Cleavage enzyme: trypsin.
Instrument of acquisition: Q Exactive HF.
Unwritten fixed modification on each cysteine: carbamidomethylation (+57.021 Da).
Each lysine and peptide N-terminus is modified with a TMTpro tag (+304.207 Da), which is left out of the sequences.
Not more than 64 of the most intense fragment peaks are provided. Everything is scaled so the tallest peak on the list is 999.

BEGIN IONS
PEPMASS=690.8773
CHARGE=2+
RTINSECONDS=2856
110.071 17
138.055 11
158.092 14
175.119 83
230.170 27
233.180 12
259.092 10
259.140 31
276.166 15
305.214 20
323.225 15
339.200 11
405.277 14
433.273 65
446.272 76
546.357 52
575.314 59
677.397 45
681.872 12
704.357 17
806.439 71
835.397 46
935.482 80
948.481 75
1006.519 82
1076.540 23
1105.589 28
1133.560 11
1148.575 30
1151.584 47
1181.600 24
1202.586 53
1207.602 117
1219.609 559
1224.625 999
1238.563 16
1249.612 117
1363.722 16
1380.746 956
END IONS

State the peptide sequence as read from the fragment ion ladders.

The precursor has m/z 690.8773 and charge 2+, which gives a neutral mass of 1379.740 Da.

y series, read from the C-terminus, starting from water plus a proton (19.018):
y1 175.119: +156.101 = R
y2 276.166: +101.047 = T
y4 446.272: +170.106 = tentatively A + V, or G + L/I, order unknown
y5 575.314: +129.042 = E
y6 704.357: +129.043 = E
y7 835.397: +131.040 = M
y8 948.481: +113.084 = L/I
Intact peptide (MH+) less the final y ion: 432.27 = Q with the terminal +304.21

Starting from a proton (1.007), the b series reads from the N-terminus:
b1 433.273: +432.266 = Q with the terminal +304.21
b2 546.357: +113.084 = L/I
b3 677.397: +131.040 = M
b4 806.439: +129.042 = E
b5 935.482: +129.043 = E
b6 1006.519: +71.037 = A
b7 1105.589: +99.070 = V
From the last b ion up to MH+ less water: 257.15 = tentatively R + T, order unknown

So the match is QIMEEAVTR, and its mass works out to 1379.740 Da. The steps do not tell L from I, so the letters chosen there are not shown by the ladders.

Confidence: very strong
Ions assigned: 1380.746 -> precursor+ | 175.119 -> y(1)+ | 1006.519 -> b(6)+ | 935.482 -> b(5)+ | 446.272 -> y(4)+ | 948.481 -> y(8)+ | 806.439 -> b(4)+ | 433.273 -> b(1)+ | 575.314 -> y(5)+ | 546.357 -> b(2)+ | 835.397 -> y(7)+ | 677.397 -> b(3)+ | 259.140 -> y(2)-NH3+ | 1105.589 -> b(7)+ | 305.214 -> whole tag | 704.357 -> y(6)+ | 276.166 -> y(2)+ | 405.277 -> a(1)+ | 158.092 -> y(1)-NH3+ | 681.872 -> precursor-H2O++